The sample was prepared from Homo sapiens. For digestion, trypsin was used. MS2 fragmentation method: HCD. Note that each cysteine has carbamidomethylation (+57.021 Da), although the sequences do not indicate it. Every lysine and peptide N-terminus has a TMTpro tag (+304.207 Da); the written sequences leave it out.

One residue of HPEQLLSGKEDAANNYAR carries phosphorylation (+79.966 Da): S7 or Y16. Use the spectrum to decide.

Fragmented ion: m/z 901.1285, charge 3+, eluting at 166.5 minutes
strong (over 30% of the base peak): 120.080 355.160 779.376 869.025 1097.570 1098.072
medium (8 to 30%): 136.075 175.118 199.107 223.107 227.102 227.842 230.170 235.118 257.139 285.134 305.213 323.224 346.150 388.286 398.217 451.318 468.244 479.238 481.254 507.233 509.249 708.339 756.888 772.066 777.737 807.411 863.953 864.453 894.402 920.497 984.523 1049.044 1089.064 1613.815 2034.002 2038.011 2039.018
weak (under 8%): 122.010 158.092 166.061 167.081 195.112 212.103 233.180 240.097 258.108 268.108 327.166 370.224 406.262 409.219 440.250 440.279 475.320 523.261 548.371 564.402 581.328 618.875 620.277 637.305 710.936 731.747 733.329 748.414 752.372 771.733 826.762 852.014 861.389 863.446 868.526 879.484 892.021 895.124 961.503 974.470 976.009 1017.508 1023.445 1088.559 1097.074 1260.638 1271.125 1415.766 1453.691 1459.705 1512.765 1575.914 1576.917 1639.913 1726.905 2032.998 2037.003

The modification is assigned to S7: HPEQLLS[+79.9663]GKEDAANNYAR. The modification must be on S7, not on Y16, to fit y11(2+) at 756.888, y7 at 779.376 and y8 at 894.402.

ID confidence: 98%
Ion assignments:
mz,ion
136.075,Imm-Y
158.092,y1-17
175.118,y1
258.108,internal DAA
305.213,whole tag
355.160,internal PEQ
409.219,y3
468.244,internal PEQL
523.261,y4
581.328,internal PEQLL
620.277,y5-17
637.305,y5
708.339,y6
748.414,internal KEDA
756.888,y11(2+)
779.376,y7
894.402,y8
895.124,p-18(3+)
1017.508,y15(2+)
1023.445,y9
1512.765,y11
2034.002,y15